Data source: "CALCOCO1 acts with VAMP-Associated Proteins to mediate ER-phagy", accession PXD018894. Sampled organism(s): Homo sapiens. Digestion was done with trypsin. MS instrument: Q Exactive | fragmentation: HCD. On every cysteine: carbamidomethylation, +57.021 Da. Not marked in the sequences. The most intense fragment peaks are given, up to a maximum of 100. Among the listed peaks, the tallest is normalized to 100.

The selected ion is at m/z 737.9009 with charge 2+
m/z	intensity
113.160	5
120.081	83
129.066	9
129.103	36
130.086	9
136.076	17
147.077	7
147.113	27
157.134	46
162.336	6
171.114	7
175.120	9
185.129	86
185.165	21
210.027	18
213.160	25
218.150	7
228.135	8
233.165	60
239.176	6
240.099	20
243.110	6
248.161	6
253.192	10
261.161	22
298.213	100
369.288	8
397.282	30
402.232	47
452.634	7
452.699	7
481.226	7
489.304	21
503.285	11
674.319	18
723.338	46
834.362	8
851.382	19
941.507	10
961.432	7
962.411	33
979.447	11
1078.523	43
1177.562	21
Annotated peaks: 129.103 = y(1)-H2O, 130.086 = y(1)-NH3, 147.113 = y(1), 157.134 = a(2), 185.129 = b(2), 185.165 = IV-CO internal, 213.160 = IV internal, 218.150 = y(2), 228.135 = VQ internal, 298.213 = b(3), 369.288 = a(4), 397.282 = b(4), 402.232 = y(4), 481.226 = y(9)-H2O++, 503.285 = y(5), 723.338 = y(7), 834.362 = y(8)-NH3, 979.447 = y(9), 1078.523 = y(10)
Possible identities:
- ALIVVQQGM(diox)TPSAK (prob. 0.90)
Modified residues: dioxidation on M9 | Molecular formula: C63H111N17O21S | Theoretical neutral mass: 1473.7861 Da | Mass error: +0.8 ppm | Intensity explained: 57% | Cleavages seen: 9 of 13 | Protein: DNA-directed RNA polymerases I, II, and III subunit RPABC1 (POLR2E, P19388) | Location: 102-115 | Precursor neutral mass: 1473.787 Da